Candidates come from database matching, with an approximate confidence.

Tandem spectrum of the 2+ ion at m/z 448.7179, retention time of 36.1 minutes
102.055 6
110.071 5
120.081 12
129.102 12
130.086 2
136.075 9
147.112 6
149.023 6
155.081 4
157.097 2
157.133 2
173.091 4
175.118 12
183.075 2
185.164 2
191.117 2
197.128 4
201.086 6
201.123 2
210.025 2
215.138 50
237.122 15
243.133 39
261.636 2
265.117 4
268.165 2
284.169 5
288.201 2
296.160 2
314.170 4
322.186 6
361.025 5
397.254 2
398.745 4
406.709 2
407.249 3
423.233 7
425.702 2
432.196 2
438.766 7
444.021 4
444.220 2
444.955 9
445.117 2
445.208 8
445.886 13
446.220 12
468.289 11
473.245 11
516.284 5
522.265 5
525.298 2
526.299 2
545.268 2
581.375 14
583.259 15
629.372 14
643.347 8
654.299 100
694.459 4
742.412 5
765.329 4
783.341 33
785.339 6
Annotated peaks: {"175.118": "y_1 +R", "322.186": "y_2 +F", "423.233": "y_3 +T", "583.259": "y_4 +C[+57.0215]", "654.299": "y_5 +A", "783.341": "y_6 +E", "243.133": "b_2 +LE", "314.170": "b_3 +A", "765.329": "y_6-H2O", "296.160": "b_3-H2O", "215.138": "a_2", "173.091": "internal EA-CO", "183.075": "internal EA-H2O", "201.086": "internal EA", "102.055": "E immonium", "120.081": "F immonium"}
Leading candidate: LEAC[+57.0215]TFR
Estimated probability: 0.99
PTMs: carbamidomethylation on C4; Chemical formula: C38H61N11O12S; Monoisotopic mass: 895.4222 Da; Mass error: -1.0 ppm; Matched intensity: 55%; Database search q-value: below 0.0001; Order taken from the database: none

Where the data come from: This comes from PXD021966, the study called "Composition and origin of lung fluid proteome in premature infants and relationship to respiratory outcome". Sample: Homo sapiens. Conditions of this sample: material: tracheal aspirate; clinical group: intubated premature infant with lung injury. The digestion used trypsin. Fragmentation: HCD; instrument: Q Exactive.